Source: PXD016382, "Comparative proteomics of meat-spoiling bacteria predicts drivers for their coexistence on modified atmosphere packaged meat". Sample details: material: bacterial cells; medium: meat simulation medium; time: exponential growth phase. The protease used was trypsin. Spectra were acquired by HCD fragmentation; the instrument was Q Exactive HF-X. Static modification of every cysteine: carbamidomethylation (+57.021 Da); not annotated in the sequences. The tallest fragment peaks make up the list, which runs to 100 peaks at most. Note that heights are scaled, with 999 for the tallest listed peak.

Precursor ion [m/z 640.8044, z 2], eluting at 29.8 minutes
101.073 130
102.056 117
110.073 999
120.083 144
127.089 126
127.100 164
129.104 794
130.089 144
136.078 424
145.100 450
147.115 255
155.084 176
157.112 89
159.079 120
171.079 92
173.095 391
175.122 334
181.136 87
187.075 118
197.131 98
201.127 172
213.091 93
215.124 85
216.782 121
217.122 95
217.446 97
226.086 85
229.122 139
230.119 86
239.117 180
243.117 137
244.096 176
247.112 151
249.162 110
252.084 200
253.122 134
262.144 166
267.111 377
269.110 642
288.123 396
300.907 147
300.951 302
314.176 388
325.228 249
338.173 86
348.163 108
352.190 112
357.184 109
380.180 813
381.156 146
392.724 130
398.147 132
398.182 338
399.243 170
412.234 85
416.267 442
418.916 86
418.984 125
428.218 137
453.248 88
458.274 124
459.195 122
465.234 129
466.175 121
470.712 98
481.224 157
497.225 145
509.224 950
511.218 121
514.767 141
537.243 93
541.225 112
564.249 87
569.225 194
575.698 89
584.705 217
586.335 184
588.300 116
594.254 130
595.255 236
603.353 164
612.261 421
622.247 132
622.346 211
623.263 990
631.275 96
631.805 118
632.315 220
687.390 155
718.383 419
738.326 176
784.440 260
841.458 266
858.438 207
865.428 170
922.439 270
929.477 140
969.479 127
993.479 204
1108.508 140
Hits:
#1 TADAGM[+15.9949]N[+0.9840]SEVIR: 0.80
Neutral mass: 1279.594 Da
Annotated peaks: imm E (102.056); a2 (145.100); b2-H2O (155.084); y1-H2O (157.112); b2 (173.095); y1 (175.122); b3 (288.123); y5-NH3 (586.335); y5 (603.353); y6 (718.383); y8-CH4SO (858.438); y7 (865.428); y8 (922.439); y9-CH4SO (929.477); y9 (993.479); y10 (1108.508)